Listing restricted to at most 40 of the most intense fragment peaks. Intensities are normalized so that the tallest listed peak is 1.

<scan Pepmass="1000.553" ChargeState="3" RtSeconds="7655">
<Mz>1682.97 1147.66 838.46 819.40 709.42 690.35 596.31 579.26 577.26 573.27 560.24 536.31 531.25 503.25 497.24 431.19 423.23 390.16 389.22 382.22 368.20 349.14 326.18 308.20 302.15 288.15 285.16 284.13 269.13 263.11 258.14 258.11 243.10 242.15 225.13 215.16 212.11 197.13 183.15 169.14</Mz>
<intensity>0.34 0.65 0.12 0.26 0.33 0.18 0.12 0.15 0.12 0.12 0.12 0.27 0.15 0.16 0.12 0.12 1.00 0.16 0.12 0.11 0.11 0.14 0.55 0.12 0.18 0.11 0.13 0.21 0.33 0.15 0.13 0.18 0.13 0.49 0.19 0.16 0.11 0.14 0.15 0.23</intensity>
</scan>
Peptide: IQFDSVEVGQTLPPLDIPVIEHANLVR
Certainty: probable, 90%
Mods: none
Cleavages seen: 8 of 26
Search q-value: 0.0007
Neutral mass: 2998.637 Da
Order not shown by the fragments: I1-Q2, D4-V6, V8-L12, P13-I17, P18-I20, H22-R27
Fragment matches: 423.23: int(PPLD) | 1147.66: y10 | 326.18: int(PLD) | 242.15: b2 | 1682.97: y15 | 709.42: y6 | 536.31: int(PPLDI) | 819.40: b7 | 225.13: b2-NH3 | 690.35: b6 | 285.16: int(VGQ) | 389.22: b3 | 573.27: b5-H2O | 431.19: int(DSVE) | 308.20: int(LPP) | 838.46: y7

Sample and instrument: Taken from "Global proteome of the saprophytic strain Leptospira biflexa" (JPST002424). The study catalogues the global proteome of the saprophytic spirochete Leptospira biflexa serovar Patoc strain Patoc 1 (Paris). It compares the proteome with that of pathogenic Leptospira interrogans by orthology analysis. The runs are gel sections of SDS-PAGE lanes of L. biflexa protein samples. Recorded for this sample: organism: Leptospira biflexa; strain: serovar Patoc strain Patoc 1 (Paris); fraction: gel section 11. Peptides were produced with trypsin as the protease. These spectra were measured on Q Exactive.